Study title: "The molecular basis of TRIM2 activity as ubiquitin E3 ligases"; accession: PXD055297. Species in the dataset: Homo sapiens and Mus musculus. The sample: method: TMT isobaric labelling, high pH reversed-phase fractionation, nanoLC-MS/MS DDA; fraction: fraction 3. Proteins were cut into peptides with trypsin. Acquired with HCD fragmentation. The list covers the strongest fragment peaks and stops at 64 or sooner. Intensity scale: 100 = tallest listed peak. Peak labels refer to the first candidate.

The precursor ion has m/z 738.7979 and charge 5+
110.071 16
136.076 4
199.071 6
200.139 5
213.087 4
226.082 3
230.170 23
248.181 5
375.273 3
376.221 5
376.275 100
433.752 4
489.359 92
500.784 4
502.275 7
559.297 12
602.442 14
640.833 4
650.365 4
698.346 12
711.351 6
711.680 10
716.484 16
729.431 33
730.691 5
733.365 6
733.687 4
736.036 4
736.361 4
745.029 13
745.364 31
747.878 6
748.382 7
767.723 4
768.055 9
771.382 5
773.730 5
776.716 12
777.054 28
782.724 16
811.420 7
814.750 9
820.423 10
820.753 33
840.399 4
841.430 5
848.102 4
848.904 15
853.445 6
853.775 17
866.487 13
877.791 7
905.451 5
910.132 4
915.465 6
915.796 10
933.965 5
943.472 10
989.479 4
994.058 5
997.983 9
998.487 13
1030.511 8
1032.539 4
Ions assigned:
| m/z | ion |
|---|---|
| 110.071 | immonium H |
| 136.076 | immonium Y |
| 230.170 | intact tag |
| 376.275 | y1 |
| 433.752 | b6++ |
| 489.359 | y2 |
| 502.275 | b7++ |
| 559.297 | b8++ |
| 602.442 | y3 |
| 640.833 | b9++ |
| 698.346 | b10++ |
| 711.351 | b17+++ |
| 711.680 | b17+++ iso1 |
| 716.484 | y4 |
| 729.431 | b5 |
| 745.029 | b18+++ |
| 745.364 | b18+++ iso1 |
| 747.878 | b11++ |
| 748.382 | b11++ iso1 |
| 782.724 | b19+++ |
| 820.423 | b20+++ |
| 840.399 | b13-NH3++ |
| 848.904 | b13++ |
| 853.445 | b21+++ |
| 853.775 | b21+++ iso1 |
| 866.487 | b6 |
| 905.451 | b14++ |
| 915.465 | b23+++ |
| 915.796 | b23+++ iso1 |
| 933.965 | b15++ |
| 989.479 | b16-NH3++ |
| 997.983 | b16++ |
| 998.487 | b16++ iso1 |
Proposed peptides:
* (+229.16)-TAVIDHHNYDVSDLGQHTLIVADTENLLK(+229.16) 99%
Mods: a TMT 6/10/11-plex tag on the N-terminus and a TMT 6/10/11-plex tag on K29
Molecular formula: C157[13C]8H263N41[15N]2O52
Precursor error: +1.8 ppm
Bonds covered: 21 of 28
Source protein: Dolichyl-diphosphooligosaccharide--protein glycosyltransferase 48 kDa subunit (Ddost, O54734)
Protein positions: 139-167
Order taken from the database: T1-D5, S12-D13, A22-D23, T24-E25